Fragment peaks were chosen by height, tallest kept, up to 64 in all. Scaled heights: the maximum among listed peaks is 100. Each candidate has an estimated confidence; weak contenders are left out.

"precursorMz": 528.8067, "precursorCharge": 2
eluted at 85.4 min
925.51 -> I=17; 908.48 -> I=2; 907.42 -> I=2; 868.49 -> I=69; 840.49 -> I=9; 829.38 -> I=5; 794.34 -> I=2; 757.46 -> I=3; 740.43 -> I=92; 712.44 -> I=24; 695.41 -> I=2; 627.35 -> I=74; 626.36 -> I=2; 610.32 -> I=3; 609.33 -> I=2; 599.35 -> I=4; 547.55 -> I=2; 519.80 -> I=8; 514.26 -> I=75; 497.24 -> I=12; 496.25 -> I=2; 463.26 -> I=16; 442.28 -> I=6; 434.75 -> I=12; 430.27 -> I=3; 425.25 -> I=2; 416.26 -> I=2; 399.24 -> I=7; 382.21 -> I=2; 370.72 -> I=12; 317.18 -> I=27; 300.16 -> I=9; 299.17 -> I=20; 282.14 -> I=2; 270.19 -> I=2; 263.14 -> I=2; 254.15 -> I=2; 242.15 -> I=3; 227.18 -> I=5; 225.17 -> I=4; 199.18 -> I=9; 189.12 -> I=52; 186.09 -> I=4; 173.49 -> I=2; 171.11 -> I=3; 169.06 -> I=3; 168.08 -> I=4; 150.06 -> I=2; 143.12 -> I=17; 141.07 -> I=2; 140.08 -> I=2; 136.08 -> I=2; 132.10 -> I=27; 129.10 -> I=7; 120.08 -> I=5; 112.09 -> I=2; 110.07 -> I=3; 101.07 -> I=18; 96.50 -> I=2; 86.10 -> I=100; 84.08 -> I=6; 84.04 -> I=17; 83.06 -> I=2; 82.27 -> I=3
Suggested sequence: RLEDLIQGL
ID confidence: firm, 99%
Other possibilities: none in contention
Modified residues: none | Molecular formula: C46H81N13O15 | Calculated monoisotopic mass: 1055.5975 Da | Bond coverage: 7 of 8 | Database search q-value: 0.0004 | Protein match: Plasmanylethanolamine desaturase 1 (PEDS1, A5PLL7) | Protein positions: 245-253 | Species: Homo sapiens | Stretches of unproven order: R1-L2
Marked peaks:
925.51 -> I=17 b8+; 908.48 -> I=2 b8-NH3+; 907.42 -> I=2 ?; 868.49 -> I=69 b7+; 840.49 -> I=9 a7+; 829.38 -> I=5 ?; 794.34 -> I=2 ?; 757.46 -> I=3 ?; 740.43 -> I=92 b6+; 712.44 -> I=24 a6+; 695.41 -> I=2 ?; 627.35 -> I=74 b5+; 626.36 -> I=2 ?; 610.32 -> I=3 b5-NH3+; 609.33 -> I=2 b5-H2O+; 599.35 -> I=4 a5+; 547.55 -> I=2 ?; 519.80 -> I=8 precursor-H2O++; 514.26 -> I=75 b4+; 497.24 -> I=12 b4-NH3+; 496.25 -> I=2 b4-H2O+; 463.26 -> I=16 b8++; 442.28 -> I=6 ?; 434.75 -> I=12 b7++; 430.27 -> I=3 y4+; 425.25 -> I=2 ?; 416.26 -> I=2 ?; 399.24 -> I=7 b3+; 382.21 -> I=2 b3-NH3+; 370.72 -> I=12 b6++; 317.18 -> I=27 y3+; 300.16 -> I=9 y3-NH3+; 299.17 -> I=20 y3-H2O+; 282.14 -> I=2 ?; 270.19 -> I=2 b2+; 263.14 -> I=2 ?; 254.15 -> I=2 ?; 242.15 -> I=3 int. IQ; 227.18 -> I=5 int. LI; 225.17 -> I=4 ?; 199.18 -> I=9 int. LI-CO; 189.12 -> I=52 y2+; 186.09 -> I=4 int. QG; 173.49 -> I=2 ?; 171.11 -> I=3 y2-H2O+; 169.06 -> I=3 ?; 168.08 -> I=4 ?; 150.06 -> I=2 ?; 143.12 -> I=17 ?; 141.07 -> I=2 ?; 140.08 -> I=2 ?; 136.08 -> I=2 ?; 132.10 -> I=27 y1+; 129.10 -> I=7 ?; 120.08 -> I=5 ?; 112.09 -> I=2 immonium R-NH3; 110.07 -> I=3 ?; 101.07 -> I=18 immonium Q; 96.50 -> I=2 ?; 86.10 -> I=100 immonium L/I; 84.08 -> I=6 ?; 84.04 -> I=17 immonium E-H2O; 83.06 -> I=2 ?; 82.27 -> I=3 ?

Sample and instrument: Derived from Homo sapiens. Conditions of this sample: run type: fraction series; strain: SK-N-MC expressing HLA-A*02:01; material: cells; health: Ewing sarcoma; treatment: interferon gamma; dose: 100 IU/mL; time: 24 h; extract: HLA class I peptides (bb7.2 immunoprecipitation); fraction: 8. Keep in mind that nobody digested this sample with a protease before measuring it. Spectra were recorded on Orbitrap Fusion using HCD fragmentation.